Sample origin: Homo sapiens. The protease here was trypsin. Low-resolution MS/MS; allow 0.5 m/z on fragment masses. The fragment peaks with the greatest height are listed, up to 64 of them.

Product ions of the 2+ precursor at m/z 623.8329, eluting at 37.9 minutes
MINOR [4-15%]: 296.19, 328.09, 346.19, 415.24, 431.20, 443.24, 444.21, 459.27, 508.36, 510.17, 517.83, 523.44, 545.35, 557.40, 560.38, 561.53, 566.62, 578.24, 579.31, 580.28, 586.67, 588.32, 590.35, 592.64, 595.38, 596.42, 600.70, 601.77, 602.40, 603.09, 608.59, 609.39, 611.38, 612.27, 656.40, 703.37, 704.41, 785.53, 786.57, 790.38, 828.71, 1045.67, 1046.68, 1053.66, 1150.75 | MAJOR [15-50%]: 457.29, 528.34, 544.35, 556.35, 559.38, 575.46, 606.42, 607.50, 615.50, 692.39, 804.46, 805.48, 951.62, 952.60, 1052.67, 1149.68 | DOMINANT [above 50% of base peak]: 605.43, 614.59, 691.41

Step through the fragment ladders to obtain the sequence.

From precursor m/z 623.8329 and charge 2+, the neutral mass comes to 1245.651 Da.

y ions read from the C-terminal end; the starting point is water plus a proton (19.018):
y ion 457.29: +438.27 = a gap of unknown composition
y ion 544.35: +87.06 = S
y ion 691.41: +147.06 = F
y ion 804.46: +113.05 = L/I
y ion 951.62: +147.16 = F
y ion 1052.67: +101.05 = T
y ion 1149.68: +97.01 = P
Gap between the last y ion and the whole peptide (MH+): 96.98 = P

In the b series, reading runs from the N-terminus and begins at a proton (1.007):
b ion 296.19: +295.18 = a gap of unknown composition
b ion 443.24: +147.05 = F
b ion 556.35: +113.11 = L/I
b ion 703.37: +147.02 = F
b ion 790.38: +87.01 = S
Whole peptide (MH+, less water) minus the last b ion: 438.27 = a gap of unknown composition

Reading, N- to C-terminus: PPTFLFS<gap 438.27> (unresolved stretches are given as masses). Read L as L or I.

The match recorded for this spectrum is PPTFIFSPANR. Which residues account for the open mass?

438.27 Da is PANR, whose residues add up to 438.234.
The peptide's calculated mass is 1245.651 Da.

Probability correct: 0.99
Ions assigned: 296.19 is b(3)+, 346.19 is y(6)++, 415.24 is a(4)+, 443.24 is b(4)+, 457.29 is y(4)+, 528.34 is a(5)+, 544.35 is y(5)+, 545.35 is y(5)+ 13C, 556.35 is b(5)+, 557.40 is b(5)+ 13C, 575.46 is y(10)++, 614.59 is parent-H2O++, 691.41 is y(6)+, 692.39 is y(6)+ 13C, 703.37 is b(6)+, 704.41 is b(6)+ 13C, 790.38 is b(7)+, 804.46 is y(7)+, 805.48 is y(7)+ 13C, 951.62 is y(8)+, 952.60 is y(8)+ 13C, 1052.67 is y(9)+, 1053.66 is y(9)+ 13C, 1149.68 is y(10)+, 1150.75 is y(10)+ 13C